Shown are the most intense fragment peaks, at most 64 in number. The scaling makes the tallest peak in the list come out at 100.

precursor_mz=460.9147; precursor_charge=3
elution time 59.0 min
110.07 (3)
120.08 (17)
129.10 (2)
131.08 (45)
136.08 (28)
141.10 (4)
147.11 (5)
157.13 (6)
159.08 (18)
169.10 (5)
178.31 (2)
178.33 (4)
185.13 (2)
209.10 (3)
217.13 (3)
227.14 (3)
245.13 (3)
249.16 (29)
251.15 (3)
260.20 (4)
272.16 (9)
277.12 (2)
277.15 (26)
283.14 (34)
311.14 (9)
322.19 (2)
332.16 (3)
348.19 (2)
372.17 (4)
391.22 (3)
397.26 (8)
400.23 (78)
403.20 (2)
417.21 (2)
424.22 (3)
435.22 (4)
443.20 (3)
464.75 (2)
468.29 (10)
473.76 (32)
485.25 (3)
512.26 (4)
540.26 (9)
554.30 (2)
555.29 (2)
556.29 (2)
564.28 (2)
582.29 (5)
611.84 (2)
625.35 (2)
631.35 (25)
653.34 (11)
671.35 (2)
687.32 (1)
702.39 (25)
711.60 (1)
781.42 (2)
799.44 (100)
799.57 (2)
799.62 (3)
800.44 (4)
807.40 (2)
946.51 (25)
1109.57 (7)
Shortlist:
1. SAIYFPAYAHLK, 0.99
Formula: C68H97N15O16 | Explained intensity: 94% | Cleavages seen: 10 of 11 | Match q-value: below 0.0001 | Measured neutral mass: 1379.722 Da | Order taken from the database: S1-A2
Fragment ions:
799.44 y7
400.23 y7 2+
131.08 a2
283.14 internal-YF-CO
473.76 y8 2+
249.16 internal-IY-CO
136.08 imm Y
277.15 internal-IY
631.35 y5
946.51 y8
702.39 y6
159.08 b2
120.08 imm F
653.34 internal-PAYAHL
468.29 y4
540.26 internal-PAYAH
311.14 internal-YF
272.16 b3
397.26 y3
1109.57 y9
157.13 internal-AI-CO
169.10 internal-PA
582.29 b5
147.11 y1
372.17 internal-YAH
141.10 internal-PA-CO
435.22 b4
260.20 y2
424.22 internal-IYF
251.15 internal-HL
485.25 internal-YAHL
110.07 imm H
209.10 internal-AH
443.20 internal-AYAH
217.13 internal-FP-CO
245.13 internal-FP
332.16 internal-PAY
322.19 internal-AHL
554.30 a5
555.29 y9 2+
348.19 internal-AIY
185.13 internal-AI
129.10 y1-H2O
403.20 internal-PAYA
564.28 b5-H2O
611.84 y10 2+
417.21 b4-H2O

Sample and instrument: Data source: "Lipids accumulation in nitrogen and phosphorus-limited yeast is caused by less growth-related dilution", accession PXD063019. Species listed for the study: Yarrowia lipolytica and Rhodotorula toruloides. The sample: strain: IFO0880; material: cells; method: label-free data-dependent acquisition, Orbitrap Fusion Lumos. Cleaved with trypsin. The technique used to fragment the peptides was HCD.